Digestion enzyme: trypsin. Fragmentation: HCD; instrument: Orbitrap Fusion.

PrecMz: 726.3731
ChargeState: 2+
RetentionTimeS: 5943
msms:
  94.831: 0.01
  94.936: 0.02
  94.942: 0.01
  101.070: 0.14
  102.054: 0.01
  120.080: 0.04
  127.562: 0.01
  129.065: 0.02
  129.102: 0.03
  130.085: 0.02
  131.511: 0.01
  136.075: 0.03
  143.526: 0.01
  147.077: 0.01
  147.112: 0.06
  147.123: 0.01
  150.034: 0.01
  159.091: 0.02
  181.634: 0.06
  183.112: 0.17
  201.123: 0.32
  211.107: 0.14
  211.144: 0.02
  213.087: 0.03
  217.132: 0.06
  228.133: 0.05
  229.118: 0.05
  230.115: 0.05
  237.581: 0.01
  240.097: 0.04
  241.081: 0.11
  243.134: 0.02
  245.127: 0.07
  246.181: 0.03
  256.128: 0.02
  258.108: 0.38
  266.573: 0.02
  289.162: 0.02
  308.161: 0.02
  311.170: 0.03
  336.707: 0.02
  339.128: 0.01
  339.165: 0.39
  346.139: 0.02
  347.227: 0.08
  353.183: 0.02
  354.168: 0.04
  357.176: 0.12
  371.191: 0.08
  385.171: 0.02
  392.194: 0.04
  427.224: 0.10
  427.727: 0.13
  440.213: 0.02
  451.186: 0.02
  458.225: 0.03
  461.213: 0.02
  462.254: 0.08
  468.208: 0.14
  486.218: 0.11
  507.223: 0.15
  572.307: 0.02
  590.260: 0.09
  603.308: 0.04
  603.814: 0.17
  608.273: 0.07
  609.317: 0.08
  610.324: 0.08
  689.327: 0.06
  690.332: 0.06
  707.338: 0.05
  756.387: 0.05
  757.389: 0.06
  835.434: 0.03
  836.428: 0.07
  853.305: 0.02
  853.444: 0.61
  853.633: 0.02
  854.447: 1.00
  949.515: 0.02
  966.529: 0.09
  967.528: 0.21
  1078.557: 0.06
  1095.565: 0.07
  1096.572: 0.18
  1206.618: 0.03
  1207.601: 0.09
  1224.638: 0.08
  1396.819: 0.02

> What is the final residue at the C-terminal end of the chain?
Lysine, written K.

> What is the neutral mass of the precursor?
The m/z less the proton mass (1.00728), all multiplied by 2, is 1450.732 Da.

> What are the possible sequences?
EVQELPFFDTVK
P(correct): 99%

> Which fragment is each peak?
immonium Q = 101.070, a1 = 102.054, immonium F = 120.080, y1-H2O = 129.102, y1-NH3 = 130.085, y1 = 147.112, a2 = 201.123, b2-H2O = 211.107, int LP = 211.144, int PF-CO = 217.132, int VQ = 228.133, b2 = 229.118, int QE-H2O = 240.097, int EL = 243.134, int PF = 245.127, y2 = 246.181, int QE = 258.108, b3-H2O = 339.165, y3 = 347.227, int QEL-H2O = 353.183, b3 = 357.176, int QEL = 371.191, int PFF = 392.194, y7(2+) = 427.224, a4 = 458.225, y4 = 462.254, b4-H2O = 468.208, b4 = 486.218, int PFFD = 507.223, y10-H2O(2+) = 603.308, int PFFDT = 608.273, y5 = 609.317, int PFFDTV = 707.338, y6 = 756.387, y7-H2O = 835.434, y7 = 853.444, y8 = 966.529, y9 = 1095.565

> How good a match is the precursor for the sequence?
The error is -1.9 ppm relative to the theoretical m/z of 726.3745.